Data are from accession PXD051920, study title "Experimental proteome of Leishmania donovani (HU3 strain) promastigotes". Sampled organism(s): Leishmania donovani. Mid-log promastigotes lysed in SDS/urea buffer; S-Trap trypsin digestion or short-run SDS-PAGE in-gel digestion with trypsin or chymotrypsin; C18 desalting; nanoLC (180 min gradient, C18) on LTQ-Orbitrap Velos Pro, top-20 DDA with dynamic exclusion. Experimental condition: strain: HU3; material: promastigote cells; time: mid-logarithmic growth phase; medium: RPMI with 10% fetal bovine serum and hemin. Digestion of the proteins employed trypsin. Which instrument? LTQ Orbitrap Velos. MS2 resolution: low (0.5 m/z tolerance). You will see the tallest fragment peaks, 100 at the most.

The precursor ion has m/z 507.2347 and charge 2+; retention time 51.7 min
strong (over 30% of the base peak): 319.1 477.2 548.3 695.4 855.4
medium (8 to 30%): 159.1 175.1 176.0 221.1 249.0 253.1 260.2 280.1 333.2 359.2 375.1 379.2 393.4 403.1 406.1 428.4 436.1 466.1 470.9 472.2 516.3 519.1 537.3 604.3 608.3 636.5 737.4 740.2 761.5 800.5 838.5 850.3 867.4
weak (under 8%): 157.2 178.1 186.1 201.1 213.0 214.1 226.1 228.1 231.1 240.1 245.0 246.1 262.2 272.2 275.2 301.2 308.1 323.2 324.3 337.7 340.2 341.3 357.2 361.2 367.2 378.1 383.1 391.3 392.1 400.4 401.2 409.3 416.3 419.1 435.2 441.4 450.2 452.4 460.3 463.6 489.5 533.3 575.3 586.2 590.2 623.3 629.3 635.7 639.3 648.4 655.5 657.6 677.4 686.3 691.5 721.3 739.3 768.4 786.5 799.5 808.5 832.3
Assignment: SAC(cam)FAAMQK
P(correct): 99%
Monoisotopic mass: 1012.4470 Da; Mass error: +7.7 ppm; Matched intensity: 43%; Backbone bonds with an ion: 7 of 8; From protein: Stress-induced protein 1 (CGC20_22930, Q4JHN0); Residues: 44-52; Taxon: Leishmania donovani; Measured neutral mass: 1012.455 Da
Fragment ions:
- 159.1: b2
- 275.2: y2
- 301.2: b3-H2O
- 319.1: b3
- 406.1: y3
- 428.4: y7^2
- 466.1: b4
- 477.2: y4
- 519.1: b5-H2O
- 537.3: b5
- 548.3: y5
- 608.3: b6
- 695.4: y6
- 721.3: b7-H2O
- 739.3: b7
- 850.3: b8-NH3
- 855.4: y7
- 867.4: b8